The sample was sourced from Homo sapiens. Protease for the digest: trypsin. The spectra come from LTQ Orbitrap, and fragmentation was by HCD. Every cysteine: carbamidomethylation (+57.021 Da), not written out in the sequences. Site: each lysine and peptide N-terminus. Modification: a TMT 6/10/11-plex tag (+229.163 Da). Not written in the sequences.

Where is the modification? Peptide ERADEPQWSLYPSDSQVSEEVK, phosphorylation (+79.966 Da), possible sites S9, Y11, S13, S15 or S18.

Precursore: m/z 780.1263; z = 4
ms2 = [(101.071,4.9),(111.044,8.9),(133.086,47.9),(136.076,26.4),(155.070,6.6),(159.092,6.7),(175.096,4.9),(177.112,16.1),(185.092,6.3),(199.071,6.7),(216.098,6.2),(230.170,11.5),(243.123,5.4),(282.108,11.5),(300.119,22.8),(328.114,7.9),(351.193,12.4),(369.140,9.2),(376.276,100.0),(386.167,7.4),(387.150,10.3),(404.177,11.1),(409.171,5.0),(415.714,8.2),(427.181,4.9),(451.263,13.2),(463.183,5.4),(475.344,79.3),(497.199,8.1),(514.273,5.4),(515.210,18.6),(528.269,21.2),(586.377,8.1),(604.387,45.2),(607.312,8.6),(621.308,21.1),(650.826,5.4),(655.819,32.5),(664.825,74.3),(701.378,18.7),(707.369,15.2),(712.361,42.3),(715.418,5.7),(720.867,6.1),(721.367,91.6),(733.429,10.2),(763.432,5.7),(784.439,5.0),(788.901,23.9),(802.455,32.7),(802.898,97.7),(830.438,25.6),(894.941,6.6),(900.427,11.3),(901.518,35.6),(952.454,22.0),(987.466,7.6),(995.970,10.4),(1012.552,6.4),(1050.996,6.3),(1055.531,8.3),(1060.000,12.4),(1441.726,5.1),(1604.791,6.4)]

Assigned site S18: ERADEPQWSLYPSDSQVS[+79.9663]EEVK. With the modification on S18 there is a fit to y5+ at 900.427, b15++ at 995.970 and b16++ at 1060.000; with it on S15 there is not. The modification must be on S18, not on S13, to fit y5+ at 900.427, b14++ at 952.454 and b16++ at 1060.000. b11++ at 802.898, b14++ at 952.454 and b16++ at 1060.000 will fit S18 but will not fit Y11.

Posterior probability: 99%
Assigned peaks:
* 101.071 = imm. Q
* 136.076 = imm. Y
* 159.092 = imm. W
* 185.092 = int. PS
* 216.098 = int. SQ
* 230.170 = cleaved tag
* 282.108 = int. PSD-H2O
* 300.119 = int. PSD
* 351.193 = b4++
* 376.276 = y1+
* 387.150 = int. PSDS
* 415.714 = b5++
* 451.263 = y6-H3PO4++
* 463.183 = int. YPSD
* 475.344 = y2+
* 515.210 = int. PSDSQ
* 528.269 = b7++
* 586.377 = y3-H2O+
* 604.387 = y3+
* 621.308 = b8++
* 655.819 = b9-H2O++
* 664.825 = b9++
* 701.378 = b4+
* 712.361 = b10-H2O++
* 715.418 = y4-H2O+
* 721.367 = b10++
* 733.429 = y4+
* 802.455 = y5-H3PO4+
* 802.898 = b11++
* 894.941 = b13++
* 900.427 = y5+
* 901.518 = y6-H3PO4+
* 952.454 = b14++
* 987.466 = b15-NH3++
* 995.970 = b15++
* 1050.996 = b16-H2O++
* 1055.531 = b7+
* 1060.000 = b16++
* 1441.726 = b10+
* 1604.791 = b11+